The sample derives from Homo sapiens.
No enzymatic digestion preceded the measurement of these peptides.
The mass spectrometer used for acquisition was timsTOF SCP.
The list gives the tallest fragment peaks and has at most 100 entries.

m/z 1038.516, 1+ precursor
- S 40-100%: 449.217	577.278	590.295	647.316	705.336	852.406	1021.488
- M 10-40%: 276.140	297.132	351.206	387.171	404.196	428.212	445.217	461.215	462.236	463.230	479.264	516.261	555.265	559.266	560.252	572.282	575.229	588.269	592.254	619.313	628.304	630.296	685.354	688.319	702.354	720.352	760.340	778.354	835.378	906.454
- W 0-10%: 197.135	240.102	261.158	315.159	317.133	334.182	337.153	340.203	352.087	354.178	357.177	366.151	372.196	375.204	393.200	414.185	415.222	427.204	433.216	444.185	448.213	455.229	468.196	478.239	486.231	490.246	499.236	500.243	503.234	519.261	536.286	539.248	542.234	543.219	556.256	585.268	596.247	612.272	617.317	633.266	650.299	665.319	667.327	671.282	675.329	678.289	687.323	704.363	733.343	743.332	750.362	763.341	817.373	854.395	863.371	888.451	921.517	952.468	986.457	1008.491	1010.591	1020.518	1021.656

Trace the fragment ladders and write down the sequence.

Precursor neutral mass is 1037.509 Da (m/z 1038.516, charge state 1+).

y series (read from the C-terminus; start 19.018, water plus a proton):
y2 261.158: +242.140 = a gap consistent with E + L/I, or K + N
y4 449.217: +188.059 = a gap consistent with G + M
y5 577.278: +128.061 = Q
y6 705.336: +128.058 = Q
y7 852.406: +147.070 = F
Intact peptide (MH+) less the final y ion: 186.11 = a gap consistent with S + V

b series, N-terminal residue first, counted from a proton (1.007):
b ion 462.236: +461.229 = an unresolved gap
b ion 590.295: +128.059 = Q
b ion 647.316: +57.021 = G
b ion 778.354: +131.038 = M
b ion 906.454: +128.100 = K
MH+ - H2O - last b ion: 114.05 = N

These singly charged ions give only part of the sequence: <186.11>FQQGMKN.

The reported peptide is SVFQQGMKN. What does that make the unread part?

SV weighs 186.100, for the gap of 186.11.
Total: 1037.496 Da calculated, 1037.509 Da from the precursor.

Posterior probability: 99%
Explained peaks: y2 = 261.158, y4 = 449.217, y5 = 577.278, y6 = 705.336, y7 = 852.406, b4 = 462.236, b5 = 590.295, b6 = 647.316, b7 = 778.354, b8 = 906.454, y5-NH3 = 560.252, y7-NH3 = 835.378, b5-H2O = 572.282, b6-NH3 = 630.296, b7-H2O = 760.340, a6 = 619.313, a7 = 750.362, parent-NH3 = 1021.488, int. FQ = 276.140, int. QGM = 317.133, int. VFQ = 375.204, int. FQQ = 404.196, int. QGMK = 445.217, int. FQQG = 461.215